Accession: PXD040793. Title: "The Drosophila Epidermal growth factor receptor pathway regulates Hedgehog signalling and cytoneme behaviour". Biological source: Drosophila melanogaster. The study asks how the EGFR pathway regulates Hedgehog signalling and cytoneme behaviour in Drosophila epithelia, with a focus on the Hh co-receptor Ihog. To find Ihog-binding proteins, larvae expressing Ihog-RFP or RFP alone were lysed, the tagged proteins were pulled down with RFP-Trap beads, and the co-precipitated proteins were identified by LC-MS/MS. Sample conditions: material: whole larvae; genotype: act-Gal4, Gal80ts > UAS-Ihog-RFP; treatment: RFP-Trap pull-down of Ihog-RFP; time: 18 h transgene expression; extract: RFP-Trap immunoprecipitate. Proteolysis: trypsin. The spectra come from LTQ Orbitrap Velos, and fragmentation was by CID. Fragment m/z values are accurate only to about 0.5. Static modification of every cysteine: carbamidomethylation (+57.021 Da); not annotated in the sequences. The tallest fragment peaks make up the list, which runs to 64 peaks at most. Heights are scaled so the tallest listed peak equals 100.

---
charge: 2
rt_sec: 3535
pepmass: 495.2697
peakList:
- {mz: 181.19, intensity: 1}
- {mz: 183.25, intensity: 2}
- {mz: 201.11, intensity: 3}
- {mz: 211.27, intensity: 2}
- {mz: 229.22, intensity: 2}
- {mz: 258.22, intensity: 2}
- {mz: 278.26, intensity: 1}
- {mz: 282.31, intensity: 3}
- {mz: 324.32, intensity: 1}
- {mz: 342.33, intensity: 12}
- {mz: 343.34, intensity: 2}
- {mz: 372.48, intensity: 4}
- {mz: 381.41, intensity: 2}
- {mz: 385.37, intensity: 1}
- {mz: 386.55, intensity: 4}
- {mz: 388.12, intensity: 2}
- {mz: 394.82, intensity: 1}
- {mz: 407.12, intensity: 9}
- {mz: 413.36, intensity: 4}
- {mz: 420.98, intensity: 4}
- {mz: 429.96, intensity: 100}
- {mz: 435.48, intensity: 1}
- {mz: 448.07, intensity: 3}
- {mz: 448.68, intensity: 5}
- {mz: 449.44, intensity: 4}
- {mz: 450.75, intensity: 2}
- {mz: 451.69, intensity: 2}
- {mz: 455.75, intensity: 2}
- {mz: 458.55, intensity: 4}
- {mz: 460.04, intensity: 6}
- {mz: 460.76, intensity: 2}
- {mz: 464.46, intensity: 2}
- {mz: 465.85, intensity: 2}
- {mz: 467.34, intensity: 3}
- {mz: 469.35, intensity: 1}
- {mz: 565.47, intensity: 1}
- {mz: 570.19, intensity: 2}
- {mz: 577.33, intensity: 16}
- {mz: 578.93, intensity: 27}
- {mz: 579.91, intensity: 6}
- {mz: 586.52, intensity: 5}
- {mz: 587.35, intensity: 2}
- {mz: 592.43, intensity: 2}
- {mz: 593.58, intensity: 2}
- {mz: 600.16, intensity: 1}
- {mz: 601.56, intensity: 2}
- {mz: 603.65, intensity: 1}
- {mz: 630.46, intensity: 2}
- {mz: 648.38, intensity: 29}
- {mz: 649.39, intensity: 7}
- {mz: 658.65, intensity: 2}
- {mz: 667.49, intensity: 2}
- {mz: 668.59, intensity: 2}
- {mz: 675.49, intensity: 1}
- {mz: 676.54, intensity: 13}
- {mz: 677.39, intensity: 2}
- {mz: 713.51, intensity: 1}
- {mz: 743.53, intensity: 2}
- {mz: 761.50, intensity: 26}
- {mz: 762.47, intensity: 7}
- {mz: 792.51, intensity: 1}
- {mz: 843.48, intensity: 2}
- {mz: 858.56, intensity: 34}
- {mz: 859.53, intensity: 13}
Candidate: MPLATSLEK
Assignment confidence: 99%
Formula: C43H76N10O14S
Calculated monoisotopic mass: 988.5263 Da
Neutral mass: 988.525 Da
Order not fixed by the main ion series: T5-K9
Identified fragments:
| m/z | ion |
|---|---|
| 201.11 | a2 |
| 258.22 | y2-H2O |
| 342.33 | b3 |
| 381.41 | y7++ |
| 413.36 | b4 |
| 429.96 | y8++ |
| 577.33 | y5 |
| 648.38 | y6 |
| 649.39 | y6 M+1 |
| 761.50 | y7 |
| 762.47 | y7 M+1 |
| 858.56 | y8 |
| 859.53 | y8 M+1 |